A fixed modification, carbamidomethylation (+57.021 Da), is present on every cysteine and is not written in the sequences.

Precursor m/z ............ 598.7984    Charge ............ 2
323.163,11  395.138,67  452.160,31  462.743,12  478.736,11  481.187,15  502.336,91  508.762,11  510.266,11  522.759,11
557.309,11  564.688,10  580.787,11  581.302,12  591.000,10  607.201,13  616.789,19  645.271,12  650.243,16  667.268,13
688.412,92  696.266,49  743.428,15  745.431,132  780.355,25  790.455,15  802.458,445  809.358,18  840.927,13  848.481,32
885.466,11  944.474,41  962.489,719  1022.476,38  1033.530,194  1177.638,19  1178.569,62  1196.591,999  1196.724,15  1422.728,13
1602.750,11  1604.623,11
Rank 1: YACGGWLK[+86.0368]R (prob. 90%)
Modified residues: hydroxyisobutyrylation on K8; Chemical formula: C54H81N15O14S; Calculated mass: 1195.5808 Da; Precursor mass error: +1.2 ppm; Matched intensity: 83%; Bonds covered: 7 of 8; Measured neutral mass: 1195.582 Da; Residues whose order the peaks leave open: L7-K8
What each peak is: 395.14 (b3), 452.16 (b4), 502.34 (y3), 688.41 (y4), 745.43 (y5), 802.46 (y6), 962.49 (y7), 1022.48 (b8), 1033.53 (y8), 1196.59 (p)

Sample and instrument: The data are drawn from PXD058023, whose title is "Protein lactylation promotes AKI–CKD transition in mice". The biological source of the sample is Mus musculus. Experimental condition: material: kidney. Protease for the digest: trypsin. The instrument was timsTOF Pro. The software merged each recognised isotope cluster into one peak at charge 1.